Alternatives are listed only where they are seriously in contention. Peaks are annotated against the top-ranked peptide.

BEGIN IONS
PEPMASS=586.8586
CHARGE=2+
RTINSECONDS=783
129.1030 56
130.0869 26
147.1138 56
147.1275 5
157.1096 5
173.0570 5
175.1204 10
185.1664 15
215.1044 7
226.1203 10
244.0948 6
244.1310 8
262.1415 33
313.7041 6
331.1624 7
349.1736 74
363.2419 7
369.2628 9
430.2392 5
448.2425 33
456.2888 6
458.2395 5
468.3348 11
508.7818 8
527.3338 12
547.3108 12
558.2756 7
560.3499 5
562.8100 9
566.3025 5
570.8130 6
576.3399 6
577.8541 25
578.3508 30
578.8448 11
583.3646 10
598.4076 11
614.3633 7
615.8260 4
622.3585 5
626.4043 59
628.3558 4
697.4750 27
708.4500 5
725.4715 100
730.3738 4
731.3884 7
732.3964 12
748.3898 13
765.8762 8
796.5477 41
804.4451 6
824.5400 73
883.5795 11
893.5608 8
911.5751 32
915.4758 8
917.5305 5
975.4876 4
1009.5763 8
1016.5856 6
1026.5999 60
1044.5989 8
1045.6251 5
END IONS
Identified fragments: 147.1138 (y1) | 262.1415 (y2) | 349.1736 (y3) | 448.2425 (y4) | 547.3108 (y5) | 804.4451 (y8) | 917.5305 (y9) | 369.2628 (b3) | 527.3338 (b5) | 626.4043 (b6) | 313.7041 (b6++) | 725.4715 (b7) | 363.2419 (b7++) | 824.5400 (b8) | 911.5751 (b9) | 456.2888 (b9++) | 1026.5999 (b10) | 129.1030 (y1-H2O) | 130.0869 (y1-NH3) | 244.1310 (y2-H2O) | 331.1624 (y3-H2O) | 708.4500 (b7-NH3) | 893.5608 (b9-H2O) | 1009.5763 (b10-NH3) | 598.4076 (a6) | 697.4750 (a7) | 796.5477 (a8) | 883.5795 (a9) | 577.8541 (precursor-H2O++) | 578.3508 (precursor-H2O++ 13C)
Best candidate: RVLTGVVVSDK (high)
Modifications: none | Elemental formula: C51H93N15O16 | Calculated monoisotopic mass: 1171.6925 Da | Error: +8.7 ppm | Intensity explained: 77% | Cleavages seen: 8 of 10 | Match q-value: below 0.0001 | From protein: Small ribosomal subunit protein uS17 (rpsQ, A0A4P6HP26) | Location: 9-19

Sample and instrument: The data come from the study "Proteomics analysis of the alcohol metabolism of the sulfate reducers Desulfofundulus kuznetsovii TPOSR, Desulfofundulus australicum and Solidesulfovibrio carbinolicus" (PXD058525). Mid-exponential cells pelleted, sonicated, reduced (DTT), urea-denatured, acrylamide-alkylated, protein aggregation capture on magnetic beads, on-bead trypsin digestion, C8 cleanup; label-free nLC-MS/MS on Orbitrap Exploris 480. Recorded for this sample: material: cells; genotype: wild type; treatment: electron donor: ethanol; dose: 20 mM; medium: sulfate basal medium with cobalt and vitamin B12; time: mid-exponential phase. Digested with trypsin. Run on Orbitrap Exploris 480, fragmented with HCD.